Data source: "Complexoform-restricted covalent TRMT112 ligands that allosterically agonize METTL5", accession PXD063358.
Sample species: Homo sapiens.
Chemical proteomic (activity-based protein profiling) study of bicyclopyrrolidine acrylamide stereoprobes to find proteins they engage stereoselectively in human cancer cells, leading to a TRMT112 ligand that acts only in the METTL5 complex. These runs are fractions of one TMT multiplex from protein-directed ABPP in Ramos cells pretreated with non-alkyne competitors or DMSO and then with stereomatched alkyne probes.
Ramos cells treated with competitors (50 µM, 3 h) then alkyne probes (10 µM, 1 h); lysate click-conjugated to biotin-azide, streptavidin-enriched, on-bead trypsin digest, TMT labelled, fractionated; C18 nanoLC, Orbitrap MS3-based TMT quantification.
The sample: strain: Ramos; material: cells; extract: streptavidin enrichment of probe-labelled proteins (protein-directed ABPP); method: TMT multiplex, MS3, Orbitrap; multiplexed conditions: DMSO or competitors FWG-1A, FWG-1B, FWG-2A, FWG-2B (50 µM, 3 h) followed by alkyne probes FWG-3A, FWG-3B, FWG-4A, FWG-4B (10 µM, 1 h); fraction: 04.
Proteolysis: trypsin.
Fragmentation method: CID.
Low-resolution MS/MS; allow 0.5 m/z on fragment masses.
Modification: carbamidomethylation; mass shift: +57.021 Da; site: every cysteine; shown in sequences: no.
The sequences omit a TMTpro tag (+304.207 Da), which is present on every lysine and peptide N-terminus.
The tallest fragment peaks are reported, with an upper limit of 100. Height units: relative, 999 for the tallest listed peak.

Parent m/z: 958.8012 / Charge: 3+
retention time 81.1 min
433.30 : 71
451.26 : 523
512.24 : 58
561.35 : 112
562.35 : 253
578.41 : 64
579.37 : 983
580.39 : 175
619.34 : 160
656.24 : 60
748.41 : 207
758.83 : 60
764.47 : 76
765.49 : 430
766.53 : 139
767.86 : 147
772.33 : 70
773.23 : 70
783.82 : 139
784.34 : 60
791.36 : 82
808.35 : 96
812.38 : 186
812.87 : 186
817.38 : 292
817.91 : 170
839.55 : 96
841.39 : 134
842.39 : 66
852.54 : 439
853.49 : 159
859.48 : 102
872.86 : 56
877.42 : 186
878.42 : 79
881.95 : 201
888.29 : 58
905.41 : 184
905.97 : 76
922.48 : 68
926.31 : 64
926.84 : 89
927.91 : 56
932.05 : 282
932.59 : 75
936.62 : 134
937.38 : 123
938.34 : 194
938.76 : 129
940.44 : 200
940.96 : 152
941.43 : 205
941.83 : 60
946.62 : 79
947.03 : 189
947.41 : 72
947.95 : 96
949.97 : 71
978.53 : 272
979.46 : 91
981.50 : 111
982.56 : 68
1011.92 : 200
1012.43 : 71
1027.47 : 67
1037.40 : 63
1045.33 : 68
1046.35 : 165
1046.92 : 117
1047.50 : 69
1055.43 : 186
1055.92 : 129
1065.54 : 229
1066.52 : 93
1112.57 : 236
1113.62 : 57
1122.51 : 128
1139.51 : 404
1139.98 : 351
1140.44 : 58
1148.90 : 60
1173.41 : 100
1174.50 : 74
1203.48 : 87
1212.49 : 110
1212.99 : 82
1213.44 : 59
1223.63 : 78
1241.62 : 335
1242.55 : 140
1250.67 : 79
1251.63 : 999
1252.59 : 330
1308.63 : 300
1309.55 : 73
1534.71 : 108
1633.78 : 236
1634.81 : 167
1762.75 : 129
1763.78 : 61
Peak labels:
m/z 451.26: y1
m/z 561.35: y2-H2O
m/z 562.35: y2-NH3
m/z 579.37: y2
m/z 580.39: y2 13C
m/z 619.34: b3
m/z 748.41: b4
m/z 758.83: b12-H2O++
m/z 765.49: y3
m/z 766.53: y3 13C
m/z 767.86: b12++
m/z 783.82: y10++
m/z 808.35: b13-H2O++
m/z 812.87: y11++
m/z 817.38: b13++
m/z 852.54: y4
m/z 853.49: y4 13C
m/z 859.48: b5-H2O
m/z 877.42: b5
m/z 878.42: b5 13C
m/z 881.95: b14++
m/z 905.41: y13++
m/z 978.53: b6
m/z 979.46: b6 13C
m/z 981.50: y5
m/z 982.56: y5 13C
m/z 1011.92: b16++
m/z 1055.43: b17++
m/z 1065.54: b7
m/z 1066.52: b7 13C
m/z 1112.57: y6
m/z 1113.62: y6 13C
m/z 1122.51: b8
m/z 1139.51: b18-H2O++
m/z 1212.49: b19++ or y19-H2O++
m/z 1241.62: y7
m/z 1242.55: y7 13C
m/z 1251.63: b9
m/z 1252.59: b9 13C
m/z 1308.63: b10
m/z 1309.55: b10 13C
m/z 1534.71: b12
m/z 1633.78: b13
m/z 1634.81: b13 13C
m/z 1762.75: b14
m/z 1763.78: b14 13C
Potential peptides:
#1 QSVEETSGEGPEVEMESWQK [secure]
Modifications: only the fixed ones
Elemental formula: C110[13C]14H194N26[15N]4O45S
Error: -2.4 ppm
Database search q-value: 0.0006
Taxon: Homo sapiens
Observed mass: 2873.382 Da
Order not shown by the fragments: Q1-V3, P11-E12